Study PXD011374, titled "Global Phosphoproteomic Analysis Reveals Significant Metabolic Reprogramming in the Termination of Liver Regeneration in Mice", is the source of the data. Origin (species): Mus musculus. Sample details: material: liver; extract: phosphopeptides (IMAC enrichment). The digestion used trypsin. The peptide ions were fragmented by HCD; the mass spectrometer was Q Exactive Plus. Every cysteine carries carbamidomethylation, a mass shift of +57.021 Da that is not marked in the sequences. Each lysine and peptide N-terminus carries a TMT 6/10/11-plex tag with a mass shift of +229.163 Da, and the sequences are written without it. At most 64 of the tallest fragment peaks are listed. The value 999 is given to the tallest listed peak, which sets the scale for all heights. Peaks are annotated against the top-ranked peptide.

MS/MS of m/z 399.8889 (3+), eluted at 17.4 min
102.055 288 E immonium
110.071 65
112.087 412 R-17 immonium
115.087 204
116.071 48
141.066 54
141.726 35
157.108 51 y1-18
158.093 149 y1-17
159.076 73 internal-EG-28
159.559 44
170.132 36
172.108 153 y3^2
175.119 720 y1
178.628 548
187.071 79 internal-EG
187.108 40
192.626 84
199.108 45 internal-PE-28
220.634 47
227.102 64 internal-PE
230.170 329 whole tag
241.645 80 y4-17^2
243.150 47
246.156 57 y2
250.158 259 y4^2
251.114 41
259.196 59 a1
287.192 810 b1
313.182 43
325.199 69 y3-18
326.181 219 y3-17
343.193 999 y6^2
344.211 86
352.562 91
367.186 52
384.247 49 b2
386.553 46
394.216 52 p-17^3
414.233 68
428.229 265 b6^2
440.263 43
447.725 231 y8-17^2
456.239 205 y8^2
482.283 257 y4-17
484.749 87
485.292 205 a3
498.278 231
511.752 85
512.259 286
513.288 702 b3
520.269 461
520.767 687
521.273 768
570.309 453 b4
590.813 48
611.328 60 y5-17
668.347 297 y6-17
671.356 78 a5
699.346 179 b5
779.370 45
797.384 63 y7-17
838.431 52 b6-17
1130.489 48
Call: GPEGERPAR - almost certain
Elemental formula: C47[13C]4H85N16[15N]O16
Theoretical neutral mass: 1196.6465 Da
Mass error: -1.3 ppm
Explained intensity: 64%
Bond coverage: 8 of 8
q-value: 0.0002
Observed mass: 1196.645 Da